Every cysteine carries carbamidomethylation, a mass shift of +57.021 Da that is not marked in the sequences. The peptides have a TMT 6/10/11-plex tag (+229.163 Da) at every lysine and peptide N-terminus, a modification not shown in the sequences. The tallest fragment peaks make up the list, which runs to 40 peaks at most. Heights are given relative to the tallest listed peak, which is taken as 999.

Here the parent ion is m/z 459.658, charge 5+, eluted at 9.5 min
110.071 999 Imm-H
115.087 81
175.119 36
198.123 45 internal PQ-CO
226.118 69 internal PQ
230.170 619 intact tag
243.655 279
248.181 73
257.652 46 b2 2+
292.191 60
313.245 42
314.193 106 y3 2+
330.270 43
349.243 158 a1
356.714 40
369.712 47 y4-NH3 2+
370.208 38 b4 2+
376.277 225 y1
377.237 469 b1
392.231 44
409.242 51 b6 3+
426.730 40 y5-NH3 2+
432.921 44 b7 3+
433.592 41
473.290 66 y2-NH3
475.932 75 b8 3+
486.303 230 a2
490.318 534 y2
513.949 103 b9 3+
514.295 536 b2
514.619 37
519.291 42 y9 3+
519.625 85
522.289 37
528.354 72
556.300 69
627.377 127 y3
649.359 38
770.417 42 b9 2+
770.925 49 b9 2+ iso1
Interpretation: FHPQKEAENQHNK (confidence 99%)
Calculated monoisotopic mass: 2293.2536 Da | Bond coverage: 10 of 12 | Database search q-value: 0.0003 | Protein: Beta-1,4-glucuronyltransferase 1 (B4GAT1, O43505) | Residues: 382-394 | Organism: Homo sapiens | Order taken from the database: P3-Q4, K5-E6

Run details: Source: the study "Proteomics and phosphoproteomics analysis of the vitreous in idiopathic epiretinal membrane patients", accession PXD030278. Sampled organism(s): Homo sapiens. Proteolysis was carried out with trypsin. The mass spectrometer used was Orbitrap Exploris 480, with HCD as the fragmentation method.